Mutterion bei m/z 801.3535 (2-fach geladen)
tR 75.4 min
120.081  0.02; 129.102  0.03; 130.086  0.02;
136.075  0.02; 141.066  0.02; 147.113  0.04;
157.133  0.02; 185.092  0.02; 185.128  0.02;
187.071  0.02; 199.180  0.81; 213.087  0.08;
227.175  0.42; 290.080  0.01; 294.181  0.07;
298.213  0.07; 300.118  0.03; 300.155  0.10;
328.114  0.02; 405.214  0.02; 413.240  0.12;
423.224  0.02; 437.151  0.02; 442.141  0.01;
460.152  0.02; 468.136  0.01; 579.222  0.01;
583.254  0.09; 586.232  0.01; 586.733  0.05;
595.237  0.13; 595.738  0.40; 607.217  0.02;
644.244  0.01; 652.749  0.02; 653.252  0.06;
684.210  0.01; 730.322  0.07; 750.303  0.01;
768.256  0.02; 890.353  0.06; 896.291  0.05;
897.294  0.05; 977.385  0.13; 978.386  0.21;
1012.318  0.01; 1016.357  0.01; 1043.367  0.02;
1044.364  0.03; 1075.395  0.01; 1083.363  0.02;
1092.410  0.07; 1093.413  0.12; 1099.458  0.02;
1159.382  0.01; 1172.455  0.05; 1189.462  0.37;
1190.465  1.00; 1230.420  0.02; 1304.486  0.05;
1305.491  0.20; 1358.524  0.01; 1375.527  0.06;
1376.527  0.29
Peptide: LLADPDSC[Carbamidomethyl]FC[Carbamidomethyl]EFK, probability 99%
Modified residues: carbamidomethylation on C8 and carbamidomethylation on C10
Calculated monoisotopic mass: 1600.6902 Da
Matched intensity: 53%
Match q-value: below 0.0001
Organism: Pisum sativum
Neutral mass: 1600.692 Da
Order taken from the database: none
Interpreted peaks: y1 = 147.113, y2 = 294.181, y3 = 423.224, y4 = 583.254, y5 = 730.322, y6 = 890.353, y7 = 977.385, y8 = 1092.410, y9 = 1189.462, y9++ = 595.237, y10 = 1304.486, y10++ = 652.749, y11 = 1375.527, b2 = 227.175, b3 = 298.213, b4 = 413.240, y1-H2O = 129.102, y1-NH3 = 130.086, y3-H2O = 405.214, y8-NH3 = 1075.395, y9-H2O++ = 586.232, a2 = 199.180, internal LA-CO = 157.133, internal DP-CO = 185.092, internal LA = 185.128, internal AD = 187.071, internal DP = 213.087, internal C[Carbamidomethyl]E = 290.080, internal PDS = 300.118, internal LAD = 300.155, internal DPD = 328.114, internal FC[Carbamidomethyl]E = 437.151, internal PDSC[Carbamidomethyl] = 460.152, internal C[Carbamidomethyl]FC[Carbamidomethyl] = 468.136, internal PDSC[Carbamidomethyl]F = 607.217, F immonium = 120.081

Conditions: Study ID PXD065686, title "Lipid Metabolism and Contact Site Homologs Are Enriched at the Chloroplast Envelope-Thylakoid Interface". The sample was taken from Lathyrus oleraceus. Sample conditions: material: chloroplast membrane fraction; extract: sucrose gradient membrane fraction, in-gel tryptic digest. The digestion used trypsin. What were the spectra measured on? Orbitrap Eclipse.